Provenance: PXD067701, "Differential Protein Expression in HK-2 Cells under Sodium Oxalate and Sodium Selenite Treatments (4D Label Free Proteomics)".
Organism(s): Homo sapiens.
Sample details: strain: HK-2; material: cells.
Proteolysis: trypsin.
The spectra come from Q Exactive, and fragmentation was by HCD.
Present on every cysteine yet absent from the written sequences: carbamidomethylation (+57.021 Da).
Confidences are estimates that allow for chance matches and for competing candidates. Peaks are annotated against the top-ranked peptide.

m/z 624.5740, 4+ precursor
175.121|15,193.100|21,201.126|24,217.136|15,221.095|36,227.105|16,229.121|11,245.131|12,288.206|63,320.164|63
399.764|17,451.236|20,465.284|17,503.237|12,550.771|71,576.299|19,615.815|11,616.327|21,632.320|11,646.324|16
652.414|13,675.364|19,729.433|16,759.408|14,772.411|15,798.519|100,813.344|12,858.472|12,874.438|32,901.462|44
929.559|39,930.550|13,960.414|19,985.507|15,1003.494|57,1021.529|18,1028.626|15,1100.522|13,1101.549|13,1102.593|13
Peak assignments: 175.121 y1; 576.299 y4; 675.364 y5; 901.462 y7; 451.236 y7++; 1101.549 y9
Proposed peptides:
1. IPPNYHTPPYLTAEPEVTYHR (fairly confident)
Calculated monoisotopic mass: 2494.2281 Da | Share of listed intensity explained: 13% | From protein: [Pyruvate dehydrogenase [acetyl-transferring]]-phosphatase 1, mitochondrial (PDP1, Q9P0J1) | Location: 385-405 | Specificity: one end was not made by the enzyme